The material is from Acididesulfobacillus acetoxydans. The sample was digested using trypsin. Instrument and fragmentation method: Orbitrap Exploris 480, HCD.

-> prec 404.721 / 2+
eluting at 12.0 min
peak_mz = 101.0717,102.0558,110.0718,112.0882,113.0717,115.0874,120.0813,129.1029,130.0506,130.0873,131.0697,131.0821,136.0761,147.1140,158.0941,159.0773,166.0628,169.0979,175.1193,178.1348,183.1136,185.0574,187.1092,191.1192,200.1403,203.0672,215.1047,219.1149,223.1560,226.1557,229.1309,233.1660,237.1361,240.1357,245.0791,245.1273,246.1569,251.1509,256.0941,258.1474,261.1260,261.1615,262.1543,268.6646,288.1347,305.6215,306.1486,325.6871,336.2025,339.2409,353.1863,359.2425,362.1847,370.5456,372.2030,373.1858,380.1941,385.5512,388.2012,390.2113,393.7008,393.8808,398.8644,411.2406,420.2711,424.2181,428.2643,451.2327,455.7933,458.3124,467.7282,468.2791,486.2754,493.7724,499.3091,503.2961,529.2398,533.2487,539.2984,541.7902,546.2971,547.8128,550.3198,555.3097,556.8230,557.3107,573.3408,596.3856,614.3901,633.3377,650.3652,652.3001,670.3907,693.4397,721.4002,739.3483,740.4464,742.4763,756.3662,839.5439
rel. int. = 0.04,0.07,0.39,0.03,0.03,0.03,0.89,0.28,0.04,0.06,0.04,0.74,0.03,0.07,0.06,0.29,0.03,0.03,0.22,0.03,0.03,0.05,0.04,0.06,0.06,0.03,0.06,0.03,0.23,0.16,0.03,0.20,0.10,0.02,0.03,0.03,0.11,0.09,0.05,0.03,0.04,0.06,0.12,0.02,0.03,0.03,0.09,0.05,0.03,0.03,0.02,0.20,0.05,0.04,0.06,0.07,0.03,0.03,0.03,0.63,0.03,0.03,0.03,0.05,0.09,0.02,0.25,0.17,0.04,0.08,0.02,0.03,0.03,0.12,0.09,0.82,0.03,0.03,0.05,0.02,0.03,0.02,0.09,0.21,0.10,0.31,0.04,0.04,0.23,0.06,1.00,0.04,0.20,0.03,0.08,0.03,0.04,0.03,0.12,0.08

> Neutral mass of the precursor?
A neutral mass of 807.427 Da follows from (m/z − 1.00728) × 2.

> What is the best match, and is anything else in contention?
SAFLQSR (99%)

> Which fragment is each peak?
101.0717 = imm(Q), 112.0882 = imm(R-NH3), 120.0813 = imm(F), 131.0821 = a2, 158.0941 = y1-NH3, 159.0773 = b2, 175.1193 = y1, 191.1192 = internal-AF-CO, 219.1149 = internal-AF, 233.1660 = internal-FL-CO, 245.1273 = y2-NH3, 261.1615 = internal-FL, 262.1543 = y2, 288.1347 = b3-H2O, 306.1486 = b3, 325.6871 = y5++, 372.2030 = y3-H2O, 373.1858 = y3-NH3, 390.2113 = y3, 486.2754 = y4-NH3, 503.2961 = y4, 633.3377 = y5-NH3, 650.3652 = y5, 721.4002 = y6
Likely co-fragmented peptide: NLRQEDVLAR/3 at m/z 405.23, with 246.1569 = y2, 359.2425 = y3, 458.3124 = y4, 573.3408 = y5, 756.3662 = b6